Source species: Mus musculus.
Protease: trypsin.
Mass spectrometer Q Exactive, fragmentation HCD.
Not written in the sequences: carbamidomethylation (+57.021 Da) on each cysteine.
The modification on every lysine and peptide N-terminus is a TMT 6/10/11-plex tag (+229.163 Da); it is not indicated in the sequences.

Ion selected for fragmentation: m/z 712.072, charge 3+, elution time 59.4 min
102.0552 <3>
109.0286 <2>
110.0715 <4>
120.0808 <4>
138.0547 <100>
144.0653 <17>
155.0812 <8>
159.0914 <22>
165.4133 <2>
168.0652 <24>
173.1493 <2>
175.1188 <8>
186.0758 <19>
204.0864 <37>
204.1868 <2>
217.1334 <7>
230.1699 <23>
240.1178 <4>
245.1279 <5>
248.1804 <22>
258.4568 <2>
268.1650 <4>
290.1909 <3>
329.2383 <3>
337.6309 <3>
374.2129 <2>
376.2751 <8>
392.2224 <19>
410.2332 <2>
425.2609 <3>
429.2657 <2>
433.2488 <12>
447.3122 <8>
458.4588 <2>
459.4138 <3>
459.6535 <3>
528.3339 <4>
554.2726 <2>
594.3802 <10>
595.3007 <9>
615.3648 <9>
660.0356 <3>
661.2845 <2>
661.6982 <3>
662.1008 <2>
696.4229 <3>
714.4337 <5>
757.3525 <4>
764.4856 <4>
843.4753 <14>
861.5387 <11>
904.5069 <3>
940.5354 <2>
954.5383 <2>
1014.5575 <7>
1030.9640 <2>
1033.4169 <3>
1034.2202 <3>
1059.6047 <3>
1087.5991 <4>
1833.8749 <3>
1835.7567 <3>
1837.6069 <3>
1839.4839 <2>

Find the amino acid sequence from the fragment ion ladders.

The neutral mass calculated from the precursor m/z 712.072 and charge 3+ is 2133.194 Da.

The y series is read from the C-terminus and starts from water plus a proton (19.018):
y1 376.2751: +357.2573 = K(+229.16)
y2 447.3122: +71.0371 = A
y3 594.3802: +147.0680 = F
y5 764.4856: +170.1054 = tentatively A + V, or G + L/I, order unknown
y6 861.5387: +97.0531 = P
Step from the final y ion to the whole peptide (MH+): 1272.66 = a stretch that the mass alone does not identify

b series | from N-terminus | start H+ (1.007):
b? 429.2657: +428.2584 = tentatively A + Q, after taking off the terminal +229.16, order unknown
b? 528.3339: +99.0682 = V
b? 615.3648: +87.0309 = S
b? 714.4337: +99.0689 = V
b? 843.4753: +129.0416 = E
b? 940.5354: +97.0601 = P
b? 1087.5991: +147.0637 = F

The complement of y 861.5387 lies 186.07 from b 1087.5991: W

Result: [428.2584]VSVEPFWP[170.1054]FAK, incomplete where a mass is shown.

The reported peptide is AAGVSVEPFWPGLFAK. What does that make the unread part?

428.2584 Da is [+229.1629]-AAG, whose residues add up to 428.259.
170.1054 Da is GL, whose residues add up to 170.106.
Total: 2133.203 Da calculated, 2133.194 Da from the precursor.

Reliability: 99%
Fragment assignments: {"intact tag": 230.1699, "imm(W)": 159.0914, "b7": 843.4753, "y6": 861.5387, "y3": 594.3802, "b5": 615.3648, "y2": 447.3122, "y1": 376.2751, "b6": 714.4337, "PGL internal": 268.1650, "b4": 528.3339, "y5": 764.4856, "b9": 1087.5991, "imm(F)": 120.0808, "imm(E)": 102.0552, "b6-H2O": 696.4229, "a9": 1059.6047, "b3": 429.2657, "b8": 940.5354}